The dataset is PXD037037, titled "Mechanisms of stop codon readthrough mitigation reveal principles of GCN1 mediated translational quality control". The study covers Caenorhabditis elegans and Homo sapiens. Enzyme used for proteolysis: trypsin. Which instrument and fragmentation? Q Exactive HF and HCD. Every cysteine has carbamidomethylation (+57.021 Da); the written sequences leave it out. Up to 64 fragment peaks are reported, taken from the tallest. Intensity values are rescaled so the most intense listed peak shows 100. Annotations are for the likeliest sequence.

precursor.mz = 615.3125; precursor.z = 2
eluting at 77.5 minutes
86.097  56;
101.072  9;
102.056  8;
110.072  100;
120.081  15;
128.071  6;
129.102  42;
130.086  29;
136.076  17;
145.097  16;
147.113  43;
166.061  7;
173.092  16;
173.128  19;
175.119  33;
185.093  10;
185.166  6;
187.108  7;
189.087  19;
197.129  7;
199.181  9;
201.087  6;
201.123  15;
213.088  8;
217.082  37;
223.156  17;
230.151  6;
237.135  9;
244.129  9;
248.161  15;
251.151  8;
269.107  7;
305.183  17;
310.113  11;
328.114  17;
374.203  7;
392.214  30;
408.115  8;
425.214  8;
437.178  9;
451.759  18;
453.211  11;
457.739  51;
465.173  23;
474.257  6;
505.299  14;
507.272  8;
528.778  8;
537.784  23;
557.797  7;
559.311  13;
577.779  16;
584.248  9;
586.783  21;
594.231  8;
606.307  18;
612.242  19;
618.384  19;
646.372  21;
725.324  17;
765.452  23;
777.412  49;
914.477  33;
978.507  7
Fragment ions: 175.119 y1 +R; 646.372 y5; 777.412 y6 +M; 914.477 y7 +H; 457.739 y7(2+); 507.272 y8(2+) +V; 217.082 b2 +SE; 453.211 b4 +VH; 584.248 b5 +M; 189.087 a2; 425.214 a4; 606.307 precursor-18(2+); 86.097 imm. L/I; 102.056 imm. E; 110.072 imm. H
First choice: SEVHMNLIMR (prob. 99%)
Chemical formula: C51H88N16O15S2 | Theoretical neutral mass: 1228.6056 Da | Precursor error: +3.9 ppm | Matched intensity: 40% | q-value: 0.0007 | Organism: Caenorhabditis elegans | Neutral mass: 1228.610 Da